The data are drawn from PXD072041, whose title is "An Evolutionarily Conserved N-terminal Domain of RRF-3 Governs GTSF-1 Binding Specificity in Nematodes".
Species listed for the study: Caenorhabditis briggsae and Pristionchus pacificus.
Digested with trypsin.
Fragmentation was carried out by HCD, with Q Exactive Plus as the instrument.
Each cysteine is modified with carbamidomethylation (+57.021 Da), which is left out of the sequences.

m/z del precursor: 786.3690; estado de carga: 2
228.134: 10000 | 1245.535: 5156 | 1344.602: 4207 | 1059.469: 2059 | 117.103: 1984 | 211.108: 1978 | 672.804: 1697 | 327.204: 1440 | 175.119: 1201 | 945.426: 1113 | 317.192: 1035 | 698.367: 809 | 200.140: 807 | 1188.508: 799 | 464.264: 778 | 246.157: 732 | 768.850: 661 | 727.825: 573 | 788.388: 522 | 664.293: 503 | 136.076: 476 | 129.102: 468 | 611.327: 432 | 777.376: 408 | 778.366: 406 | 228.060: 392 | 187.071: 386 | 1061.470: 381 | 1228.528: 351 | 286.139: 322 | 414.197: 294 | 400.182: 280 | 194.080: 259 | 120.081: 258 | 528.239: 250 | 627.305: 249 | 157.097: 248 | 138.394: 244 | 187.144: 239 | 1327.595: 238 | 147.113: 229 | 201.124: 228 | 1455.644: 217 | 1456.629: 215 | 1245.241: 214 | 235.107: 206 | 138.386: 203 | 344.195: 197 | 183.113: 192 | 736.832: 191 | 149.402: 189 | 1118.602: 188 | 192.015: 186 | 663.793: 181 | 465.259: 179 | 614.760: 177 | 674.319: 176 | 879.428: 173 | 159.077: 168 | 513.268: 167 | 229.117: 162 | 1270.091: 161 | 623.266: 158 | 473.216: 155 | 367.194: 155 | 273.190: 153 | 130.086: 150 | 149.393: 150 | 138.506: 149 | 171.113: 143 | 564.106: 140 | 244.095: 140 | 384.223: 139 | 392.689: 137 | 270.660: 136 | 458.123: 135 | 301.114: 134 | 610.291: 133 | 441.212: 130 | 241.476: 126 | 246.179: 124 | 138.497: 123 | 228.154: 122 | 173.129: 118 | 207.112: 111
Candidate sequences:
1) VQVGENCSSFFAAR, 0.99
Modifications: only the fixed ones
Intensity explained: 79%
Backbone bonds with an ion: 12 of 13
Protein: Cah-4 (WBGene00106991, A0A2A6CZV0)
Location: 100-113
Residues whose order the peaks leave open: C7-S8
Peak assignments:
120.081 → imm F
129.102 → int(VG-CO)
157.097 → int(VG)
159.077 → int(GE-CO)
175.119 → y1
187.071 → int(GE)
200.140 → a2
207.112 → int(SF-CO)
211.108 → b2-NH3
228.134 → b2
235.107 → int(SF)
244.095 → int(EN)
246.157 → y2
286.139 → int(VGE)
301.114 → int(GEN)
317.192 → y3
327.204 → b3
367.194 → b4-NH3
384.223 → b4
400.182 → int(VGEN)
414.197 → int(QVGE)
464.264 → y4
473.216 → y8++
513.268 → b5
610.291 → b6-NH3
611.327 → y5
614.760 → y11-NH3++
623.266 → y11++
627.305 → b6
663.793 → y12-H2O++
664.293 → y12-NH3++
672.804 → y12++
698.367 → y6
727.825 → y13-H2O++
736.832 → y13++
777.376 → precursor-H2O++
945.426 → y8
1059.469 → y9
1188.508 → y10
1245.535 → y11
1327.595 → y12-NH3
1344.602 → y12
1455.644 → y13-NH3